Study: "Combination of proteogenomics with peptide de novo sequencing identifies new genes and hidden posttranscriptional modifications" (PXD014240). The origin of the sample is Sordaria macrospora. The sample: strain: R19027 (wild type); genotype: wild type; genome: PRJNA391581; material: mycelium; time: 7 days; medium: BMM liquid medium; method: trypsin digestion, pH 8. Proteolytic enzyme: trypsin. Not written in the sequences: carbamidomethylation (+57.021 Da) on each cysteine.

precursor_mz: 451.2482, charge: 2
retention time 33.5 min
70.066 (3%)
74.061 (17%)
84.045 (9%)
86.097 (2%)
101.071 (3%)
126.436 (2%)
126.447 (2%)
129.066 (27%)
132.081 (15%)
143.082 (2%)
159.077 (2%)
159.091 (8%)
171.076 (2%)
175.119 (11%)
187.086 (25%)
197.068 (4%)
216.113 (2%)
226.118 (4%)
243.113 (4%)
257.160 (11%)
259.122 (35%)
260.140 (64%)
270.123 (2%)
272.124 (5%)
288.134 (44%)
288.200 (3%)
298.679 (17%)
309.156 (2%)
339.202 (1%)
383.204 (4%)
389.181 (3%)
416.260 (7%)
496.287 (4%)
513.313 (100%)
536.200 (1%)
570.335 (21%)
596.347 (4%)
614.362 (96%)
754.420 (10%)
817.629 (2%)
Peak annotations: 70.066: imm(P) | 74.061: a_1 | 84.045: imm(Q-NH3) | 86.097: imm(L/I) | 101.071: imm(Q) | 159.091: imm(W) | 175.119: y_1 | 226.118: int. PQ | 257.160: y_4²⁺ | 260.140: a_2 | 270.123: b_2-H2O | 288.134: b_2 | 288.200: y_2 | 298.679: y_5-H2O²⁺ | 339.202: int. PQL | 389.181: b_3 | 416.260: y_3 | 496.287: y_4-NH3 | 513.313: y_4 | 596.347: y_5-H2O | 614.362: y_5
First choice: TWTPQLR, 0.99
Chemical formula: C41H64N12O11
Precursor error: +0.1 ppm
Cleavages seen: 5 of 6
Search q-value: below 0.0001
Source protein: Phosphoribosylformylglycinamidine synthase (SMACR_03769, A0A8S8ZIR4)
Neutral mass: 900.482 Da
Stretches of unproven order: T1-W2